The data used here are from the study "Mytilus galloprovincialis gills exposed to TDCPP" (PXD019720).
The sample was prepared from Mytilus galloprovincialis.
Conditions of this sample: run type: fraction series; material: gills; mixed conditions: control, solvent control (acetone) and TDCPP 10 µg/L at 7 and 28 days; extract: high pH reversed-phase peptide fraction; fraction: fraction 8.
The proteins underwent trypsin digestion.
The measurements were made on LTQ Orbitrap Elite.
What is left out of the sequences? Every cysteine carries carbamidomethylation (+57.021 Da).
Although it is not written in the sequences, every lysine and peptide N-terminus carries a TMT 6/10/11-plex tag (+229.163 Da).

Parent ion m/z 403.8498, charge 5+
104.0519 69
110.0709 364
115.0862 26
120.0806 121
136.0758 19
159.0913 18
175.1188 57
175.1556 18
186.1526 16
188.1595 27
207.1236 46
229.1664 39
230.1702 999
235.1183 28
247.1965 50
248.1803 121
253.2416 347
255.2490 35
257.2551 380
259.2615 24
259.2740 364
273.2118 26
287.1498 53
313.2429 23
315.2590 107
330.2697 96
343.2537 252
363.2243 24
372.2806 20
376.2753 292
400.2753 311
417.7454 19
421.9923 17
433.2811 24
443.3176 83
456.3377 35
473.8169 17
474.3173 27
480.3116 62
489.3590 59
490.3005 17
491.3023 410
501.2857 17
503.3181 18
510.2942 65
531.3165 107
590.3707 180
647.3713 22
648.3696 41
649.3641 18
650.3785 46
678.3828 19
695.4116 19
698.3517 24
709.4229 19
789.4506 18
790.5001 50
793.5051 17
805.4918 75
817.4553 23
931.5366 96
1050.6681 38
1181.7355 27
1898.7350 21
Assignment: LGMFRPHKVDK (very strong, 99%)
Modified residues: only the fixed ones; Cleavages seen: 10 of 10; Protein match: Acyl-coenzyme A oxidase (MGAL_10B014494, A0A8B6F498); Organism: Mytilus galloprovincialis; Precursor neutral mass: 2014.213 Da
Ion assignments:
104.0519  imm. M
110.0709  imm. H
120.0806  imm. F
207.1236  PH-CO internal
230.1702  intact tag
235.1183  PH internal
315.2590  a1
343.2537  b1
372.2806  a2
376.2753  y1
400.2753  b2
417.7454  b5 2+
474.3173  y4 2+
491.3023  y2
503.3181  a3
531.3165  b3
590.3707  y3
678.3828  b4
709.4229  HKVD internal
817.4553  b5-NH3
931.5366  b6
1181.7355  y6